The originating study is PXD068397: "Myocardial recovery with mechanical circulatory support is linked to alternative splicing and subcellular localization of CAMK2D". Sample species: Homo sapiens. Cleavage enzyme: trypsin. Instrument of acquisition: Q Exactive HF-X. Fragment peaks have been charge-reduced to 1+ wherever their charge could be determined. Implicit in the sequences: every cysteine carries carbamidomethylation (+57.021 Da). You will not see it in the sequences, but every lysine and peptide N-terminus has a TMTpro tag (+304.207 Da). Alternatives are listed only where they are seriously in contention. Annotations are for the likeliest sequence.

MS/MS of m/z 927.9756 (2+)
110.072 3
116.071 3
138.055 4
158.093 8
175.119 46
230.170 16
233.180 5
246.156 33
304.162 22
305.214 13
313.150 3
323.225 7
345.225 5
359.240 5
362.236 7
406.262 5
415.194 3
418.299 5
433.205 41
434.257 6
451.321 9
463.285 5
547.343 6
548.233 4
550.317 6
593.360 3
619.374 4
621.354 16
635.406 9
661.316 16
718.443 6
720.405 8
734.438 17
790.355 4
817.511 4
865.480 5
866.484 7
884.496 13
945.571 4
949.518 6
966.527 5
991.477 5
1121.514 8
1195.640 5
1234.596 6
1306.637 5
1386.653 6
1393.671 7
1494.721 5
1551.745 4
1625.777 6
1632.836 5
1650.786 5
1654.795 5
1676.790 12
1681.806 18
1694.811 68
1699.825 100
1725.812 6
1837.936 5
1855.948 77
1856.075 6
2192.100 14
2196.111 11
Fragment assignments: 175.12 = y1+, 304.16 = y2+, 433.21 = y3+, 548.23 = y4+, 661.32 = y5+, 790.36 = y6+, 1121.51 = y9+, 1234.60 = y10+, 362.24 = b1+, 463.29 = b2+, 550.32 = b3+, 621.35 = b4+, 734.44 = b5+, 865.48 = b6+, 966.53 = b7+, 158.09 = y1-NH3+, 415.19 = y3-H2O+, 593.36 = a4+, 305.21 = intact tag
Rank 1: GTSALMTVELDEER
Confidence in the match: secure
Explained intensity: 30%; Bond coverage: 13 of 13; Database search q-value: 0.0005; From protein: Supervillin (SVIL, O95425); Protein's organism: Homo sapiens; Precursor neutral mass: 1853.937 Da; Residues whose order the peaks leave open: none